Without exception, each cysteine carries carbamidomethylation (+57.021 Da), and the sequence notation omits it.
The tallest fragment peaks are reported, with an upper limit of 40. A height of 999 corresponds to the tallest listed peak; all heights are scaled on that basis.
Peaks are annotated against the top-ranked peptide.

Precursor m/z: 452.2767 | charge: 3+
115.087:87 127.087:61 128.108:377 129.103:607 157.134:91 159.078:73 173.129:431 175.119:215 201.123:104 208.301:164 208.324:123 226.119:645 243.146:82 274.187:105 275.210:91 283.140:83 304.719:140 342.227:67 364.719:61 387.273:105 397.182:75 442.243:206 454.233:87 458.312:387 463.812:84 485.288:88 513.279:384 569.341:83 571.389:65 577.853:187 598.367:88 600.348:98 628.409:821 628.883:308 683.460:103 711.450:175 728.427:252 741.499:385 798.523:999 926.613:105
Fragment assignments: 175.119 = y1, 274.187 = y2, 387.273 = y3, 458.312 = y4, 571.389 = y5, 628.409 = y6, 741.499 = y7, 798.523 = y8, 926.613 = y9, 463.812 = y9(2+), 577.853 = y12(2+), 201.123 = b2, 569.341 = y12-17(2+), 173.129 = a2, 159.078 = internal TG, 243.146 = internal NK
Sequences that fit:
1) VTGGNKGIGLAIVR, probability 99%
Explained intensity: 49% | Bond coverage: 10 of 13 | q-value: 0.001 | Protein match: Carbonyl reductase [NADPH] 1 (CBR1, P16152) | Protein's organism: Homo sapiens | Observed mass: 1353.808 Da

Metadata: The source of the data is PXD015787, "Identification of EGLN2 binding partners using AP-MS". The analysed material came from Homo sapiens. Recorded for this sample: material: cell lysate GST pull-down; extract: GST affinity purification, tryptic peptides. Peptides were generated by digestion with trypsin. Peptides were fragmented with HCD and the spectra were recorded on Q Exactive.